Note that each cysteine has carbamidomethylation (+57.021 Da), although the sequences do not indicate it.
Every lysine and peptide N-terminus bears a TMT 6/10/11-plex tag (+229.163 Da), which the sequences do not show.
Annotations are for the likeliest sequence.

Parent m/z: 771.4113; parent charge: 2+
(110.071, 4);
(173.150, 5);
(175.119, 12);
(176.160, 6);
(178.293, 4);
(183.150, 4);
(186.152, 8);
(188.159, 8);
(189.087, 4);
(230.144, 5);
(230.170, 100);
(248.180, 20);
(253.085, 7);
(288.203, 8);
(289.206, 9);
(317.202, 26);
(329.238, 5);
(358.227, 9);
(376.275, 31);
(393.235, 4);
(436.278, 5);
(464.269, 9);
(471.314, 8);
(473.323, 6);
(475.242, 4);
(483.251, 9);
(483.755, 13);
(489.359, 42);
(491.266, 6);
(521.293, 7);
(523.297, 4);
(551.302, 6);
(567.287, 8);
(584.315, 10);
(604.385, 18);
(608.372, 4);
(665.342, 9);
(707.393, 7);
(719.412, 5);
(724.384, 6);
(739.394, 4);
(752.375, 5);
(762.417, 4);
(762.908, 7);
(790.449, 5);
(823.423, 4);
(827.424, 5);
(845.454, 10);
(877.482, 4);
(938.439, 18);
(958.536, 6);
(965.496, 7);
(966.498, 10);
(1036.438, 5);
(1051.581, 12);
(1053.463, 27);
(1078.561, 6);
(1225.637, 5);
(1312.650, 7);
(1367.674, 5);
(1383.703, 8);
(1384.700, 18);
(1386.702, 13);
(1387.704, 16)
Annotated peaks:
y1: 376.28
y2: 489.36
y3: 604.39
y4: 719.41
y5: 790.45
y6: 877.48
y8: 1078.56
b1: 317.20
b2: 464.27
b3: 551.30
b4: 665.34
b5: 752.38
b7: 938.44
b8: 1053.46
b8-NH3: 1036.44
a1: 289.21
a2: 436.28
a5: 724.38
intact tag: 230.17
What it could be:
1. SFSNSADDIK (confidence 99%)
PTMs: only the fixed ones
Elemental formula: C61[13C]8H110N14[15N]2O23
Error: -3.8 ppm
Backbone bonds with an ion: 9 of 9
Source protein: Chromobox protein homolog 5 (Cbx5, Q61686)
Species: Mus musculus
Order not fixed by the main ion series: none

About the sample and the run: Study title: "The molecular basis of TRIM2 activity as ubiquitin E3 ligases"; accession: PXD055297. Organisms in this study: Homo sapiens and Mus musculus. Recorded for this sample: method: TMT isobaric labelling, high pH reversed-phase fractionation, nanoLC-MS/MS DDA; fraction: fraction 10. The sample was digested using trypsin. Fragmentation method: HCD.